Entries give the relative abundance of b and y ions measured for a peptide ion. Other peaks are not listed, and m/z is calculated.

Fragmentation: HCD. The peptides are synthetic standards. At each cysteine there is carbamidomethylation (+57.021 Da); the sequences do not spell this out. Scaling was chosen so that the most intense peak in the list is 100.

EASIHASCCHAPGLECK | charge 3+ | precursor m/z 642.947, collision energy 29
147.11 / 11 "y1+", 201.09 / 7 "b2+", 288.12 / 13 "b3+", 307.14 / 31 "y2+", 352.18 / 5 "y6++"
436.19 / 4 "y3+", 456.22 / 5 "y8++", 536.24 / 1 "y9++", 538.26 / 7 "b5+", 549.27 / 1 "y4+"
577.23 / 35 "b10++", 606.29 / 8 "y5+", 609.30 / 4 "b6+", 612.75 / 27 "b11++", 659.77 / 16 "y11++"
689.78 / 5 "b13++", 695.29 / 39 "y12++", 703.34 / 100 "y6+", 746.33 / 7 "b14++", 763.82 / 56 "y13++"
774.38 / 23 "y7+", 810.85 / 13 "b15++", 820.36 / 8 "y14++", 856.36 / 1 "b8+", 863.88 / 17 "y15++"
890.86 / 4 "b16++", 911.44 / 5 "y8+", 1016.39 / 9 "b9+", 1153.45 / 1 "b10+", 1224.49 / 5 "b11+"
1318.53 / 1 "y11+"

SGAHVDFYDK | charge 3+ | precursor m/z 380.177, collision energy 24
145.06 / 10 "b2+", 147.11 / 24 "y1+", 177.08 / 2 "b4++", 213.11 / 1 "y3++", 226.62 / 1 "b5++"
262.14 / 23 "y2+", 284.13 / 6 "b6++", 286.64 / 2 "y4++", 353.16 / 11 "b4+", 425.20 / 22 "y3+"
452.23 / 2 "b5+", 462.22 / 55 "y7++", 497.74 / 30 "y8++", 526.25 / 100 "y9++", 567.25 / 11 "b6+"
572.27 / 18 "y4+", 687.30 / 29 "y5+", 714.32 / 9 "b7+", 786.37 / 31 "y6+", 877.38 / 1 "b8+"
923.43 / 5 "y7+"

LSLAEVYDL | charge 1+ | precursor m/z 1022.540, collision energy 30
201.12 / 47 "b2+", 247.13 / 18 "y2+", 314.21 / 31 "b3+", 385.24 / 70 "b4+", 410.19 / 26 "y3+"
514.29 / 100 "b5+", 613.36 / 35 "b6+"

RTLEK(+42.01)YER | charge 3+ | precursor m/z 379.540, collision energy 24
175.12 / 25 "y1+", 234.12 / 4 "y3++", 258.16 / 10 "b2+", 304.16 / 35 "y2+", 319.17 / 14 "y4++"
335.70 / 5 "b5++", 371.24 / 37 "b3+", 467.22 / 100 "y3+", 500.28 / 27 "b4+", 637.33 / 29 "y4+"
670.39 / 20 "b5+", 766.37 / 5 "y5+"

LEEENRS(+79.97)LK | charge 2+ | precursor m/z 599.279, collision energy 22
147.11 / 62 "y1+", 243.13 / 41 "b2+", 260.20 / 59 "y2+", 372.18 / 19 "b3+", 427.20 / 10 "y3+"
478.22 / 100 "y7++", 501.22 / 17 "b4+", 542.74 / 48 "y8++", 697.34 / 26 "y5+", 771.36 / 17 "b6+"
826.38 / 19 "y6+", 938.36 / 28 "b7+", 955.42 / 34 "y7+", 1051.45 / 12 "b8+"

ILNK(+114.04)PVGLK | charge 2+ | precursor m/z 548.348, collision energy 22
147.11 / 11 "y1+", 227.18 / 36 "b2+", 260.20 / 2 "y2+", 317.22 / 10 "y3+", 341.22 / 9 "b3+"
435.26 / 65 "y7++", 491.81 / 44 "y8++", 513.34 / 37 "y5+", 583.36 / 20 "b4+", 755.48 / 18 "y6+"
779.48 / 7 "b6+", 869.52 / 100 "y7+", 949.58 / 10 "b8+", 982.60 / 12 "y8+"

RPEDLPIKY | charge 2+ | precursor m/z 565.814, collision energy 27
182.08 / 3 "y1+", 254.16 / 1 "b2+", 306.16 / 1 "b5++", 310.18 / 28 "y2+", 354.69 / 9 "b6++"
475.28 / 4 "b8++", 498.23 / 15 "b4+", 520.31 / 4 "y4+", 611.31 / 25 "b5+", 633.40 / 7 "y5+"
708.37 / 2 "b6+", 821.45 / 100 "b7+", 949.55 / 4 "b8+"

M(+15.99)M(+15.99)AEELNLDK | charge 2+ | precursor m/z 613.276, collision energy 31
147.11 / 23 "y1+", 262.14 / 32 "y2+", 295.08 / 44 "b2+", 366.12 / 12 "b3+", 375.22 / 17 "y3+"
489.27 / 29 "y4+", 495.16 / 7 "b4+", 539.76 / 11 "y9++", 602.35 / 28 "y5+", 624.20 / 9 "b5+"
731.39 / 29 "y6+", 737.28 / 5 "b6+", 851.33 / 5 "b7+", 860.44 / 75 "y7+", 931.47 / 100 "y8+"
964.41 / 2 "b8+", 1078.51 / 9 "y9+"

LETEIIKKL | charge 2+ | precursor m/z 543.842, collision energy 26
132.10 / 6 "y1+", 243.13 / 82 "b2+", 260.20 / 25 "y2+", 344.18 / 20 "b3+", 388.29 / 20 "y3+"
422.78 / 57 "y7++", 473.22 / 13 "b4+", 478.29 / 28 "b8++", 487.30 / 47 "y8++", 501.38 / 19 "y4+"
586.31 / 16 "b5+", 614.46 / 20 "y5+", 699.39 / 8 "b6+", 743.50 / 20 "y6+", 827.49 / 4 "b7+"
844.55 / 100 "y7+", 955.58 / 8 "b8+", 973.59 / 23 "y8+"

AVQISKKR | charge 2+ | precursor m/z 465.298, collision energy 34
171.11 / 36 "b2+", 175.12 / 58 "y1+", 259.67 / 3 "y4++", 299.17 / 35 "b3+", 303.21 / 10 "y2+"
316.22 / 3 "y5++", 380.25 / 34 "y6++", 412.26 / 8 "b4+", 429.78 / 28 "y7++", 431.31 / 11 "y3+"
518.34 / 75 "y4+", 631.42 / 78 "y5+", 759.48 / 100 "y6+"